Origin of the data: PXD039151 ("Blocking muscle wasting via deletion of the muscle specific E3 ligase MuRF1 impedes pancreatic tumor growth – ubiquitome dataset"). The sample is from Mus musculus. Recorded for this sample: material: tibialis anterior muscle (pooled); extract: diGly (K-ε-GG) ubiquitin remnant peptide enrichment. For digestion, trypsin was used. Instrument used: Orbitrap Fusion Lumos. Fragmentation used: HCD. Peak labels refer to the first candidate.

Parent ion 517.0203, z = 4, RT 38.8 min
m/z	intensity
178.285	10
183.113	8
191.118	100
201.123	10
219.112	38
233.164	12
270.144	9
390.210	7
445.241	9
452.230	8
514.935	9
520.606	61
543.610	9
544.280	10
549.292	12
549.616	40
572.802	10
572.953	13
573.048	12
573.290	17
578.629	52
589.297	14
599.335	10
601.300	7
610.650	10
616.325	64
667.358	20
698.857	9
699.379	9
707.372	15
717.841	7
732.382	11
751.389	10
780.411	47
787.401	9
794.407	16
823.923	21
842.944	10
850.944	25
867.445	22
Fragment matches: [(549.292, "y10++"), (667.358, "y12++ +HV"), (445.241, "y12+++"), (780.411, "y14++ +PE"), (520.606, "y14+++"), (823.923, "y15++ +S"), (549.616, "y15+++"), (616.325, "y17+++ +LS"), (219.112, "b2 +AF"), (867.445, "b16++"), (578.629, "b16+++"), (191.118, "a2"), (183.113, "int LS-H2O"), (201.123, "int LS")]
Top hit: AFLSSPEHVNRPINGNGKQ - 0.90
PTMs: none | Monoisotopic mass: 2064.0501 Da | Precursor mass error: +1.0 ppm | Precursor neutral mass: 2064.052 Da | Residues whose order the peaks leave open: A1-F2, L3-S4, P6-E7, H8-V9, N10-N16, G17-Q19